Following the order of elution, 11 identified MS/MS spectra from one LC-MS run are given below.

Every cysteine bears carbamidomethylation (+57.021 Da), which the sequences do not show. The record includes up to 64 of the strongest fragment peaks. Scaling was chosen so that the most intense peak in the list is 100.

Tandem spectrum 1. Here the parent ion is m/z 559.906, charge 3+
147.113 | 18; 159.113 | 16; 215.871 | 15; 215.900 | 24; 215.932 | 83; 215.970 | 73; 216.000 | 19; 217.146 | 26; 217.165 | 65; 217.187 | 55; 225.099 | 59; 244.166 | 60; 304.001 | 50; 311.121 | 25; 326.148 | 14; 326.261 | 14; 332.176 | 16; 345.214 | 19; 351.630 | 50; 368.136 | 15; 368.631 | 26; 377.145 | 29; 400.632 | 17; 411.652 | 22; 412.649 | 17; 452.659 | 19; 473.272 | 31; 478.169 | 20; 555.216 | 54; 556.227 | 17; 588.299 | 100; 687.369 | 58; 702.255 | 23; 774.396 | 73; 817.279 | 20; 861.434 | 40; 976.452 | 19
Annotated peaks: 147.113 [y1+ +K], 244.166 [y2+ +P], 345.214 [y3+ +T], 473.272 [y4+ +Q], 588.299 [y5+ +D], 687.369 [y6+ +V], 774.396 [y7+ +S], 861.434 [y8+ +S], 976.452 [y9+ +D], 225.099 [b2+ +SH], 326.148 [b3+ +T], 555.216 [b5+ +DN], 702.255 [b6+ +M(ox)], 351.630 [b6++], 817.279 [b7+ +D], 452.659 [b8++ +S], 400.632 [b7-NH3++]
Sequence: SHTDNM(ox)DSSVDQTPK (confidence 99%)

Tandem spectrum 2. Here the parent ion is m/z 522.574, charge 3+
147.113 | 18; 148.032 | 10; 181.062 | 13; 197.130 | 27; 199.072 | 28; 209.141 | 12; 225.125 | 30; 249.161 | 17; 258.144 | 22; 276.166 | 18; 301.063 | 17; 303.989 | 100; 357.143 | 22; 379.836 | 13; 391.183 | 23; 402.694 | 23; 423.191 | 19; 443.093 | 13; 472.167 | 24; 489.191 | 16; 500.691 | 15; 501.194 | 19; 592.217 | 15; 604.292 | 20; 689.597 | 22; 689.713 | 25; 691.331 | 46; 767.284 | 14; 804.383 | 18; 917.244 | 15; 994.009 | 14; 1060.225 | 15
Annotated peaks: 147.113 [y1+ +K], 391.183 [y3+ +DE], 604.292 [y5+ +NV], 691.331 [y6+ +S], 276.166 [b2+ +FK], 258.144 [y2-H2O+], 357.143 [internal-PSGD], 472.167 [internal-PSGDD]
Sequence: FKPSGDDQSNVDEK (confidence 90%)

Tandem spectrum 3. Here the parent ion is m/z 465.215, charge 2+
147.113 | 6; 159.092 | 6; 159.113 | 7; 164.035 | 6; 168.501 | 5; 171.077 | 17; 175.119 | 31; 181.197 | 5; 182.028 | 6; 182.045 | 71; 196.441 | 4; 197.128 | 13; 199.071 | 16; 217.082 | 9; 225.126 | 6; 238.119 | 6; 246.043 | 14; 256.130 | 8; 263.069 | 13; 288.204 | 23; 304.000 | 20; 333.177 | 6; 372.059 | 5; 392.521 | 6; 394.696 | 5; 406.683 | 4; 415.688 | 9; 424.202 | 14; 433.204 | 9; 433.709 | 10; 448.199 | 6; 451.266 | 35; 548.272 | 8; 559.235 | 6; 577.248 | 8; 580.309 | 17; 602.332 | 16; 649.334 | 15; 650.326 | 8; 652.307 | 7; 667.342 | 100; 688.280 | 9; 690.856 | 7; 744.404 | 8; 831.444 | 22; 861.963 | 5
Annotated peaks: 147.113 [y1+ +K], 333.177 [y3+ +AD], 448.199 [y4+ +D], 577.248 [y5+ +E], 225.126 [b2+ +(pyro)-QL], 559.235 [y5-H2O+], 688.280 [y6-NH3+], 197.128 [a2+]
Sequence: (pyro)-QLQEDADK (confidence 90%)

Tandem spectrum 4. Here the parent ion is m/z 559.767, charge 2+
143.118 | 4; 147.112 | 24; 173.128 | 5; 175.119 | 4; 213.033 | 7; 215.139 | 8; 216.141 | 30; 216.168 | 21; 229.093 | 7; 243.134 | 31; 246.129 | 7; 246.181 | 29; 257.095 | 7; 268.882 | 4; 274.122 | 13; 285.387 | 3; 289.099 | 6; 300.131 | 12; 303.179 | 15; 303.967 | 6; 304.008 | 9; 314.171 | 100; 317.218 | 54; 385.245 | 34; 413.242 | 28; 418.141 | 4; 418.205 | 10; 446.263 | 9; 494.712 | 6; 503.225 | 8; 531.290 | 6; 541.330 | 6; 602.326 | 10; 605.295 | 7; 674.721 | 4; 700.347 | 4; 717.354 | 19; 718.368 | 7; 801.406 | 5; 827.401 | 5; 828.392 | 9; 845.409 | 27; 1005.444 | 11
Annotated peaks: 175.119 [y1+ +R], 303.179 [y3+ +AG], 418.205 [y4+ +D], 531.290 [y5+ +L], 602.326 [y6+ +A], 717.354 [y7+ +D], 845.409 [y8+ +Q], 1005.444 [y9+ +C], 503.225 [y9++], 274.122 [b2+ +IC], 827.401 [y8-H2O+], 828.392 [y8-NH3+], 494.712 [y9-NH3++], 246.129 [a2+]
Sequence: ICQDALDAGR (confidence 99%)

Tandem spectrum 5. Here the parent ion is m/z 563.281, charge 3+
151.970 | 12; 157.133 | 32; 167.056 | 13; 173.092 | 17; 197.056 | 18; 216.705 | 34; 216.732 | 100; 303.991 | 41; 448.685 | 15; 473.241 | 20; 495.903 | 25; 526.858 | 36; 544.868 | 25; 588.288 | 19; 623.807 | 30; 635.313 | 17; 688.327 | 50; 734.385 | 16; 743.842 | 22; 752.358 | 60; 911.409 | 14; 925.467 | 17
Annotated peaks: 473.241 [y7++], 588.288 [y9++ +TE], 623.807 [y10++ +A], 688.327 [y11++ +E], 752.358 [y12++ +Q], 743.842 [y12-NH3++], 157.133 [a2+]
Sequence: ALQEATEQRDELER (confidence 90%)

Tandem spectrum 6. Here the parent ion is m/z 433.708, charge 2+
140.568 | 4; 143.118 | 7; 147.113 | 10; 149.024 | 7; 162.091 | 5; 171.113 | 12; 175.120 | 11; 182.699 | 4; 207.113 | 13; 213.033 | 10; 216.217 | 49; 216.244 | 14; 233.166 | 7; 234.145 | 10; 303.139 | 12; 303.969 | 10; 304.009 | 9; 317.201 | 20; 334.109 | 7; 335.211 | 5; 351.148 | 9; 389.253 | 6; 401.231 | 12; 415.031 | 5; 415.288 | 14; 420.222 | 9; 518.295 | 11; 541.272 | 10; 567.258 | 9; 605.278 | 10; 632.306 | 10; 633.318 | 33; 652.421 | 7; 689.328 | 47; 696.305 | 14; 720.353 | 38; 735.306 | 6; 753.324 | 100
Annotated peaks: 147.113 [y1+ +K], 234.145 [y2+ +S], 420.222 [y3+ +W], 567.258 [y4+ +M(ox)], 696.305 [y5+ +E], 753.324 [y6+ +G], 171.113 [b2+ +LG], 632.306 [y5-CH4SO+], 689.328 [y6-CH4SO+], 735.306 [y6-H2O+], 143.118 [a2+], 334.109 [internal-GEM(ox)]
Sequence: LGEM(ox)WSK (confidence 99%)

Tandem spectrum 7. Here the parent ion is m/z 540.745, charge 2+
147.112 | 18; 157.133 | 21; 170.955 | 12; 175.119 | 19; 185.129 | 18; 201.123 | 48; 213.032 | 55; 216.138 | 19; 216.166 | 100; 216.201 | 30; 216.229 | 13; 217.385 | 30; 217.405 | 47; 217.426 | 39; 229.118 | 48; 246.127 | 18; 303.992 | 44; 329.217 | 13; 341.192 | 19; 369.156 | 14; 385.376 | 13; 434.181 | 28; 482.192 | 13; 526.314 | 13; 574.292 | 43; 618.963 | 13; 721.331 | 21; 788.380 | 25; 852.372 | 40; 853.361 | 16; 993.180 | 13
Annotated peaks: 175.119 [y1+ +R], 574.292 [y5+], 721.331 [y6+ +M(ox)], 852.372 [y7+ +M], 229.118 [b2+ +VE], 201.123 [a2+]
Sequence: VEMM(ox)GLNDR (confidence 98%)

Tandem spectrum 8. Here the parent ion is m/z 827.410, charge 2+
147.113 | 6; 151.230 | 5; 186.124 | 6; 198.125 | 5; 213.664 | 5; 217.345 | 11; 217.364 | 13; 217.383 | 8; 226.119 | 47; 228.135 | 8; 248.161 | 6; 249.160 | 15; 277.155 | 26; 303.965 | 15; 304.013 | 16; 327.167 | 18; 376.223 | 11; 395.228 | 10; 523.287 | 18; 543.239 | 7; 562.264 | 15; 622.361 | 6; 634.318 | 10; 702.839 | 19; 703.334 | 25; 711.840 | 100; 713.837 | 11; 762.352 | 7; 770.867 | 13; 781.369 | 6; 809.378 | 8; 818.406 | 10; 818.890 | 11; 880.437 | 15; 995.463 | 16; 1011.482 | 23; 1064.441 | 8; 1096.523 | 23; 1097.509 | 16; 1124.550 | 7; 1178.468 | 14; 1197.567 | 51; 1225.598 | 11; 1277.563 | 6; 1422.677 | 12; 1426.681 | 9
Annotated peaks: 147.113 [y1+ +K], 634.318 [y5+], 781.369 [y6+ +F], 1011.482 [y8+ +TE], 1124.550 [y9+ +I], 1225.598 [y10+ +T], 1426.681 [y12+ +SN], 713.837 [y12++], 770.867 [y13++ +N], 228.135 [b2+ +IN], 762.352 [y13-NH3++], 818.406 [parent-H2O++], 818.890 [parent-NH3++]
Sequence: INSNTITEFSERDK (confidence 99%)
Apparently also in the isolation window: ETPQTTDEEVGAFTK, 2+, precursor 826.89. Ions: 248.161 [y2+], 395.228 [y3+], 523.287 [y5+], 880.437 [y8+], 995.463 [y9+], 1096.523 [y10+], 1197.567 [y11+], 1422.677 [y13+]

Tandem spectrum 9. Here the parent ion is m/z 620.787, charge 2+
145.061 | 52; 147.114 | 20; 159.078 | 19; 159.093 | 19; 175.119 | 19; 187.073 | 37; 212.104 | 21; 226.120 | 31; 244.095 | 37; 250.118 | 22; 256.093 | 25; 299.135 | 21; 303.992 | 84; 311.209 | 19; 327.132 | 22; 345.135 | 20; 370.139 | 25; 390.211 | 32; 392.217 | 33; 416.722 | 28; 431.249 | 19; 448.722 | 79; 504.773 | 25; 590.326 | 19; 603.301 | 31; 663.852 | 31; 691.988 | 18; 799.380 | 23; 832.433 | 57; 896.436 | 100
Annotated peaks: 147.114 [y1+ +K], 799.380 [y6+], 896.436 [y7+ +P], 448.722 [y7++], 187.073 [b2+ +AD], 244.095 [b3+ +G], 345.135 [b4+ +T], 832.433 [y7-CH4SO+], 416.722 [y7-CH4SO++], 327.132 [b4-H2O+], 159.078 [a2+]
Sequence: ADGTPPNFFM(ox)K (confidence 99%)

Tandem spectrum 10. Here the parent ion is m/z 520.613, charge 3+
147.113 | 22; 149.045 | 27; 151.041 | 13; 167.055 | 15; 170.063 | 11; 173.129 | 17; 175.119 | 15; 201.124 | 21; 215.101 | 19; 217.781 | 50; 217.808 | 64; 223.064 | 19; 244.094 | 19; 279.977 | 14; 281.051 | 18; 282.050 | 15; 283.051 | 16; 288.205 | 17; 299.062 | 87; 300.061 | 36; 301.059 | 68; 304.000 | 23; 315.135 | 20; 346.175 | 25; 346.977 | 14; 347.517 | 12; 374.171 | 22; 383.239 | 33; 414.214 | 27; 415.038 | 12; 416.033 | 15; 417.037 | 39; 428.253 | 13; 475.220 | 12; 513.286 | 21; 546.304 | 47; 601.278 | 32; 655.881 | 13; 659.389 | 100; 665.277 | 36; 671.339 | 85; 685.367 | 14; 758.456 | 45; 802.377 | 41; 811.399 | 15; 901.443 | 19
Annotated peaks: 147.113 [y1+ +K], 383.239 [y3+ +HV], 546.304 [y4+ +Y], 659.389 [y5+ +L], 758.456 [y6+ +V], 428.253 [b4+], 671.339 [b6+ +QD], 802.377 [b7+ +M], 901.443 [b8+ +V], 414.214 [internal-LYH], 513.286 [internal-VLYH]
Sequence: KDIAQDMVLYHVK (confidence 99%)

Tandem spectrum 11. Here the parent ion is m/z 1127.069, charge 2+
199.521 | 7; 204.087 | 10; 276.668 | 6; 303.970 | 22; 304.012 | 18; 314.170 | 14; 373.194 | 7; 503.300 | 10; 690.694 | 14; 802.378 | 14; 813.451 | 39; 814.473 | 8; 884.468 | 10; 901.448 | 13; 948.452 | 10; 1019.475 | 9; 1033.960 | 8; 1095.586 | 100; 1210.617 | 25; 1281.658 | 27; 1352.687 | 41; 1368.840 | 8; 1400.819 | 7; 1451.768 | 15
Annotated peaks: 503.300 [y4+], 813.451 [y7+ +PNV], 1095.586 [y10+ +PNA], 1210.617 [y11+ +D], 1281.658 [y12+ +A], 1352.687 [y13+ +A], 1451.768 [y14+ +V], 314.170 [b3+ +EAL], 802.378 [b8+], 901.448 [b9+ +V]
Sequence: EALLGSCAVAADPNAPNVQVTR (confidence 90%)

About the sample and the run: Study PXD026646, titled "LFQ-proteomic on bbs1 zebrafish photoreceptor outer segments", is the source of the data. In terms of species, the sample is from Danio rerio. Experimental condition: material: photoreceptor outer segments (retina); genotype: bbs1 knockout; time: adult, 5 months; extract: sucrose gradient enriched outer segments. The digest was prepared with trypsin. Fragmentation was carried out by HCD, with Q Exactive HF as the instrument.